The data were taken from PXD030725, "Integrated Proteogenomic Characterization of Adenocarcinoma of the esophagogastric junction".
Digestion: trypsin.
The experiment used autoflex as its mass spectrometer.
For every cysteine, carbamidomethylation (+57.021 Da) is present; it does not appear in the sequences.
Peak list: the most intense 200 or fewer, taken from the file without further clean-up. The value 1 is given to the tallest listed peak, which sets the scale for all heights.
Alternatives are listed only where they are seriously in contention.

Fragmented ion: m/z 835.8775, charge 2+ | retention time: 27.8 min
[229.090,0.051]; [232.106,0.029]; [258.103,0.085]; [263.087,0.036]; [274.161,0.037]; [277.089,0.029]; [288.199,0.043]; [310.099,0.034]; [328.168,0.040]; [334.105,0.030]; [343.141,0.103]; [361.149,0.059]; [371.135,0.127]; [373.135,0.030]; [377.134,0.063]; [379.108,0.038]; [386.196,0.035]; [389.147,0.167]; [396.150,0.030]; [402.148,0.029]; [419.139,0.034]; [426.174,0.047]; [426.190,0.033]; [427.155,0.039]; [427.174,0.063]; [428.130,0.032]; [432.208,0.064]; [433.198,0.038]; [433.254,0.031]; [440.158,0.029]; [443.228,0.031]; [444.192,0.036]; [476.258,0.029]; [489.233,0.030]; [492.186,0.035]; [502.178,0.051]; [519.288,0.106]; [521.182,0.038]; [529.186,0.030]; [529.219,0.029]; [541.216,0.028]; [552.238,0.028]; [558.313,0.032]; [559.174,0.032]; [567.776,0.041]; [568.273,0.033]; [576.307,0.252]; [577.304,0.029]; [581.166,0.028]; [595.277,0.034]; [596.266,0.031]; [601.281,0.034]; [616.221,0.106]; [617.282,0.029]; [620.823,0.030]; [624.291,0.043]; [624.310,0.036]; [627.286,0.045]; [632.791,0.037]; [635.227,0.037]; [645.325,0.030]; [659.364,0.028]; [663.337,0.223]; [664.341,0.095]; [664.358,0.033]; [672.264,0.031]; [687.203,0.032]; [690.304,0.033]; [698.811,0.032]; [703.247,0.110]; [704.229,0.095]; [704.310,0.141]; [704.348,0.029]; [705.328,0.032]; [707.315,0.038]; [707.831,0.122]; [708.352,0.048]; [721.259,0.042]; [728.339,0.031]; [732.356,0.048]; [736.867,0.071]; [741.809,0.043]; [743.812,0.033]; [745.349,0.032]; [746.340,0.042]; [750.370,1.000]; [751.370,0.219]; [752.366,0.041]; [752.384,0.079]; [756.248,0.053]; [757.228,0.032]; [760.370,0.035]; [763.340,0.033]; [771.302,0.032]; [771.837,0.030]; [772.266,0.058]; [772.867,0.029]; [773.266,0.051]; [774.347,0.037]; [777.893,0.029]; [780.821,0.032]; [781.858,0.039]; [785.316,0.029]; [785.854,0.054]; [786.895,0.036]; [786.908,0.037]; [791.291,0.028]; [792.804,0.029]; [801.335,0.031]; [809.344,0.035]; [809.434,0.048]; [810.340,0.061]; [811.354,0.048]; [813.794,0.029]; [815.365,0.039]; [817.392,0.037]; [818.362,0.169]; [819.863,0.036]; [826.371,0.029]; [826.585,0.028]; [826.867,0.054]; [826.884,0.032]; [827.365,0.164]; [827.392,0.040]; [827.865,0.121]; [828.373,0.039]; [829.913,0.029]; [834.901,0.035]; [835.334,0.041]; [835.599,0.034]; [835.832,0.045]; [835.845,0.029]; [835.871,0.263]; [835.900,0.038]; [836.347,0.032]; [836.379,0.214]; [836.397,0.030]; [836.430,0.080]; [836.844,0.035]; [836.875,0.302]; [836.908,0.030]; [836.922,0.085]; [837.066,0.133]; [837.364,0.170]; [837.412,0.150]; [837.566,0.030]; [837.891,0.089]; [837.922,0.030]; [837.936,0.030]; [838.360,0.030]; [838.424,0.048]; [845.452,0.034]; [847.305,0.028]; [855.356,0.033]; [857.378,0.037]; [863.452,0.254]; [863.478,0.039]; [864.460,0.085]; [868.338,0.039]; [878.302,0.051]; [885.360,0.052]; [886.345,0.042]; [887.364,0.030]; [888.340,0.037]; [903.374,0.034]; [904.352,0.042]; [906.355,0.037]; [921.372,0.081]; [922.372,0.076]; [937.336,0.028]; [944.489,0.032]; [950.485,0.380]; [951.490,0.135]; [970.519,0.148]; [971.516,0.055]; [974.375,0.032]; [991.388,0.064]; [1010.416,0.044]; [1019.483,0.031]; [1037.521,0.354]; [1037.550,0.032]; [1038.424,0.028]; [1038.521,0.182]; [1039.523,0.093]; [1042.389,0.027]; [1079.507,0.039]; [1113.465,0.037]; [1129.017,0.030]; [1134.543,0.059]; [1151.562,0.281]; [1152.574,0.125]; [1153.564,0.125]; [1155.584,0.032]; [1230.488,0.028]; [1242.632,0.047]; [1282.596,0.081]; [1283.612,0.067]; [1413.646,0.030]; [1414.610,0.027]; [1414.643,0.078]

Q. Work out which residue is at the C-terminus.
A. It is arginine (R).

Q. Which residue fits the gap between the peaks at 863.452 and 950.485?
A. Delta = 87.033; match: serine (S) (residue mass 87.032).

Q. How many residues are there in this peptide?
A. Length: 16 residues.

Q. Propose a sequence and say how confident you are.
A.
#1 EQMMNSSISSGSGSLR: high

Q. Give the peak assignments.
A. 258.103: b2; 263.087: internal-MM; 288.199: y2; 361.149: a3; 371.135: b3-H2O; 389.147: b3; 502.178: b4-H2O; 519.288: y5; 567.776: y12-NH3²⁺; 568.273: y12-NH3²⁺ isotope; 576.307: y6; 616.221: b5-H2O; 632.791: y13-H2O²⁺; 645.325: y7-H2O; 663.337: y7; 664.341: y7 isotope; 698.811: y14-NH3²⁺; 703.247: b6-H2O; 704.229: b6-NH3; 707.315: y14²⁺; 721.259: b6; 732.356: y8-H2O; 750.370: y8; 751.370: y8 isotope; 752.366: y8 2nd isotope; 826.867: precursor-H2O²⁺; 827.365: precursor-NH3²⁺; 827.865: precursor-NH3²⁺ isotope; 828.373: precursor-NH3²⁺ 2nd isotope; 835.871: precursor²⁺; 836.379: precursor²⁺ isotope; 863.452: y9; 864.460: y9 isotope; 903.374: b8-H2O; 904.352: b8-NH3; 921.372: b8; 922.372: b8 isotope; 950.485: y10; 951.490: y10 isotope; 991.388: b9-NH3; 1037.521: y11; 1038.521: y11 isotope; 1039.523: y11 2nd isotope; 1134.543: y12-NH3; 1151.562: y12; 1152.574: y12 isotope; 1282.596: y13; 1413.646: y14

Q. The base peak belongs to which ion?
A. The peak at m/z 750.370 belongs to y8, i.e. the last 8 residues (SSGSGSLR), charge 1+.

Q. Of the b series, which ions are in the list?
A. b2, b3, b6 and b8.

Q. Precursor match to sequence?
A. Error in ppm: +0.3 (calculated m/z 835.8773).

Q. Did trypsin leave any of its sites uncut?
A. No, none.